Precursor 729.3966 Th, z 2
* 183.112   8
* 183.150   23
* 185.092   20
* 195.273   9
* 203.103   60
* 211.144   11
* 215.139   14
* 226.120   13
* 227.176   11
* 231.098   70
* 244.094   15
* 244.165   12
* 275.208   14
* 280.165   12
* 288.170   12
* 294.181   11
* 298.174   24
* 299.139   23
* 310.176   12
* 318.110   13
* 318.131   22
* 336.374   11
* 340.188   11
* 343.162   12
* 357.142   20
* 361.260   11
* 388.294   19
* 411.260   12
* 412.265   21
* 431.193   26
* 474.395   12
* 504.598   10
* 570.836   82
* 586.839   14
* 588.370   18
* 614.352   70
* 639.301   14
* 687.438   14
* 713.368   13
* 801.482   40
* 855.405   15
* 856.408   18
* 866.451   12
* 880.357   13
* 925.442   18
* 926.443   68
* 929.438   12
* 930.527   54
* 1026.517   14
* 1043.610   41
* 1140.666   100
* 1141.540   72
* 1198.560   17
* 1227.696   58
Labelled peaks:
int(PL-CO)	183.150
int(SP)	185.092
a2	203.103
int(PL)	211.144
b2	231.098
int(EN)	244.094
y2	275.208
b3	318.131
int(PLE)	340.188
int(ENV)	343.162
y3	388.294
y10++	570.836
y5	588.370
y11++	614.352
b6-H2O	639.301
y6	687.438
y7	801.482
y8	930.527
y9	1043.610
y10	1140.666
y11	1227.696
Putative peptide: TESPLENVAELKK, firm
Mods: none; Formula: C63H108N16O23; Explained intensity: 57%; Residues whose order the peaks leave open: T1-E2, A9-E10

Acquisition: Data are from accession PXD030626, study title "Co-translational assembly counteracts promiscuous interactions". The specimen is from Saccharomyces cerevisiae. Experimental condition: material: affinity pull-down eluate. Protein cleavage by trypsin. Which instrument? Orbitrap Fusion Lumos. Fragments with a clear isotope pattern were recalculated as singly charged ions.